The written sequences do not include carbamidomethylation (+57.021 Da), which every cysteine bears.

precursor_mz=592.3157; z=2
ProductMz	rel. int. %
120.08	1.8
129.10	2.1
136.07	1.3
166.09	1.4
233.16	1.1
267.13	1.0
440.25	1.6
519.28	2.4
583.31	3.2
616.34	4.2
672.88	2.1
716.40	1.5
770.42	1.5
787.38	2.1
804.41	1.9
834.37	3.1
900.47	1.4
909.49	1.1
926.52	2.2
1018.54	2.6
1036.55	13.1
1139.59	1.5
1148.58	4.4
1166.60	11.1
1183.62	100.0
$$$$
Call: QERSFRITF
P(correct): 0.90
Also possible: none in contention
Calculated monoisotopic mass: 1182.6146 Da
Error: +1.9 ppm
Explained peaks:
y1: 166.09
y2: 267.13
y6: 770.42
y7: 926.52
b6: 804.41
b8: 1018.54
y7-NH3: 909.49
y8-H2O^2+: 519.28
b6-NH3: 787.38
b7-NH3: 900.47
p-H2O^2+: 583.31
p: 1183.62
immonium F: 120.08

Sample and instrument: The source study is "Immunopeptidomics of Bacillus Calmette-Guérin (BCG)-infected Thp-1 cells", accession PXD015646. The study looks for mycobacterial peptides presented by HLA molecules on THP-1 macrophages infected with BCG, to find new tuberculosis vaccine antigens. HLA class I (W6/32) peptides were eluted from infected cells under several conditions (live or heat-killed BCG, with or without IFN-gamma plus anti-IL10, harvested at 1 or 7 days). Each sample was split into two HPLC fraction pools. Conditions of this sample: organism: Homo sapiens infected with Mycobacterium bovis BCG; strain: THP-1; material: macrophage-like cells (PMA-differentiated); treatment: infection with BCG-GFP; extract: HLA class I-bound peptides (W6/32 immunoprecipitation); fraction: pooled odd HPLC fractions. The samples were not digested with a protease. These spectra were measured on Orbitrap Fusion Lumos.